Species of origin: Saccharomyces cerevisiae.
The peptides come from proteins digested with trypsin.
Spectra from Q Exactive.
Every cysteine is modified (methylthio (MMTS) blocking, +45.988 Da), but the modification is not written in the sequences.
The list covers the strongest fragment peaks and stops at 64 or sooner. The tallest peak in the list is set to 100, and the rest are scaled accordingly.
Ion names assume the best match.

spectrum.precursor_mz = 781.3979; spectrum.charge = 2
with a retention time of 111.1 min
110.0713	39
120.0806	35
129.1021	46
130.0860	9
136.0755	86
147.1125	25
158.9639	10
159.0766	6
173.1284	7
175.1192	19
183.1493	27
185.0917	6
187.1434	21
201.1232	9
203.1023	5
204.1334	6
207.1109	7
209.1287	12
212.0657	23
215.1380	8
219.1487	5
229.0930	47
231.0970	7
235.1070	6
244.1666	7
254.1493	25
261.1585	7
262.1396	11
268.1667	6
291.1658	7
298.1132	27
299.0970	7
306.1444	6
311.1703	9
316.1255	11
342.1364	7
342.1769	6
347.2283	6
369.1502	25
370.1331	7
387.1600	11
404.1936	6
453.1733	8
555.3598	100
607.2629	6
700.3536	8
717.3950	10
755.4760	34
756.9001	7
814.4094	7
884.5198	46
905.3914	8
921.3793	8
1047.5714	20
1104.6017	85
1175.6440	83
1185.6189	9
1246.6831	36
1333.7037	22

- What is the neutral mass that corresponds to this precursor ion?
  1560.781 Da, calculated as (m/z − 1.00728) × 2.

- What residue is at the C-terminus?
  Arginine (R)

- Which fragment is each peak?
  136.0755,immonium Y
159.0766,int SA
173.1284,int SI-CO
175.1192,y1
201.1232,int SI
212.0657,b2-NH3
229.0930,b2
268.1667,int IPG
298.1132,b3-H2O
299.0970,b3-NH3
316.1255,b3
369.1502,b4-H2O
370.1331,b4-NH3
387.1600,b4
555.3598,y5
755.4760,y7
884.5198,y8
1047.5714,y9
1104.6017,y10
1175.6440,y11
1246.6831,y12
1333.7037,y13

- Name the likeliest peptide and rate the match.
  NNSAAGYESIPGILR
Reliability: 90%

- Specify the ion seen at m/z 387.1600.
  m/z 387.1600, ion b4, the first 4 residues (NNSA), charge 1+.

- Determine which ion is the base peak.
  The ion observed at m/z 555.3598 is y5. It represents the last 5 residues (PGILR), charge 1+.

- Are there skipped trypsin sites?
  Count: 0.